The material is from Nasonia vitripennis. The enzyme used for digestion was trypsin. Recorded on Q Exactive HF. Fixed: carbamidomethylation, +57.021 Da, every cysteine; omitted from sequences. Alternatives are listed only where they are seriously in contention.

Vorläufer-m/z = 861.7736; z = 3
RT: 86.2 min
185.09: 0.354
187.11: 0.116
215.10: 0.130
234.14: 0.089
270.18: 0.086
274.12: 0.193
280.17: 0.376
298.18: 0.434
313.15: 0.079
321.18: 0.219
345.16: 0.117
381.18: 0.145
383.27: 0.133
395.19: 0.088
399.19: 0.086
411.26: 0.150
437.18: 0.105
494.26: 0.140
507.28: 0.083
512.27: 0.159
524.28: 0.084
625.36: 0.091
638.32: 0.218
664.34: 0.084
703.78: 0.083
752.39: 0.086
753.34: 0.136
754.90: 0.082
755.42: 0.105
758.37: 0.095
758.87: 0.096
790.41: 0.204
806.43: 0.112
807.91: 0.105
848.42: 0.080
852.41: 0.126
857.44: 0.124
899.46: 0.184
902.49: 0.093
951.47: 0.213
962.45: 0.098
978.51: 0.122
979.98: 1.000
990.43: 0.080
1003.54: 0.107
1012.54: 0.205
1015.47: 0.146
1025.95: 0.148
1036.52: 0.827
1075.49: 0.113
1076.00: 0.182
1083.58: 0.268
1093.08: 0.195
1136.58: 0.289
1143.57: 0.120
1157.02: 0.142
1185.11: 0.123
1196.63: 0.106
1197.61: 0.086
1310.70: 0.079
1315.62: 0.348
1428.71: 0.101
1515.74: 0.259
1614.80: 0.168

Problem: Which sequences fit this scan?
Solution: VDPSIIGGMVVSIGDKYVDMSVSSK
Reliability: 99%
Runners-up: none close

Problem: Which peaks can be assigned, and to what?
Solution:
* 234.14 = y2 +SK
* 321.18 = y3 +S
* 507.28 = y5 +SV
* 638.32 = y6 +M
* 753.34 = y7 +D
* 852.41 = y8 +V
* 1015.47 = y9 +Y
* 1143.57 = y10 +K
* 1315.62 = y12 +GD
* 1428.71 = y13 +I
* 1515.74 = y14 +S
* 758.37 = y14^2
* 1614.80 = y15 +V
* 807.91 = y15^2
* 857.44 = y16^2 +V
* 951.47 = y18^2 +GM
* 979.98 = y19^2 +G
* 1036.52 = y20^2 +I
* 1093.08 = y21^2 +I
* 1136.58 = y22^2 +S
* 1185.11 = y23^2 +P
* 790.41 = y23^3
* 215.10 = b2 +VD
* 399.19 = b4 +PS
* 512.27 = b5 +I
* 625.36 = b6 +I
* 381.18 = b4-H2O
* 494.26 = b5-H2O
* 187.11 = a2
* 185.09 = int. PS
* 280.17 = int. PSI-H2O
* 298.18 = int. PSI
* 345.16 = int. GGMV
* 411.26 = int. PSII
* 758.87 = y14^2 iso1